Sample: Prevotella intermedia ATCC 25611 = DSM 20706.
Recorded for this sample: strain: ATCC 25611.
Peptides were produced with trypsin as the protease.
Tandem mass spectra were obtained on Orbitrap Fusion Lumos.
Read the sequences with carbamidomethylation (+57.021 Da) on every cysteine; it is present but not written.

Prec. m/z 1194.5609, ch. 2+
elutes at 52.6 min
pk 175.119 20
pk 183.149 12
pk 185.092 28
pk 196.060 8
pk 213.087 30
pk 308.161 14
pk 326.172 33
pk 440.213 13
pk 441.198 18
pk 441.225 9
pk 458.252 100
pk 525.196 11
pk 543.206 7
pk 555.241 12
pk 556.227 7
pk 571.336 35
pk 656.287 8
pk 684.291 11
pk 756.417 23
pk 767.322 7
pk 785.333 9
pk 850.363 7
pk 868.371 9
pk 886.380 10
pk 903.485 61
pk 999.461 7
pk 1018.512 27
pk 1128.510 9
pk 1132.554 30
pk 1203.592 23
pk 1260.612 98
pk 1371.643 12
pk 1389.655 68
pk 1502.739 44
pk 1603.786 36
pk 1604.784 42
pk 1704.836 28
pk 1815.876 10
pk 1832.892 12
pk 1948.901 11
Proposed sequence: DPIN(deam)DQTTLEGANDFGQLPWR
Assignment confidence: 0.65
Other possibilities: DPINDQ(deam)TTLEGANDFGQLPWR (0.25)
Same sequence; the site is what is uncertain.
Annotated peaks (top candidate): [(175.119, "y1"), (185.092, "a2"), (213.087, "b2"), (308.161, "b3-H2O"), (326.172, "b3"), (441.198, "b4"), (441.225, "y3-NH3"), (458.252, "y3"), (556.227, "b5"), (571.336, "y4"), (656.287, "a6"), (684.291, "b6"), (756.417, "y6"), (767.322, "b7-H2O"), (785.333, "b7"), (868.371, "b8-H2O"), (886.380, "b8"), (903.485, "y7"), (999.461, "b9"), (1018.512, "y8"), (1128.510, "b10"), (1132.554, "y9"), (1203.592, "y10"), (1260.612, "y11"), (1371.643, "y12-H2O"), (1389.655, "y12"), (1502.739, "y13"), (1603.786, "y14"), (1604.784, "y14 M+1"), (1704.836, "y15"), (1815.876, "y16-NH3"), (1832.892, "y16")]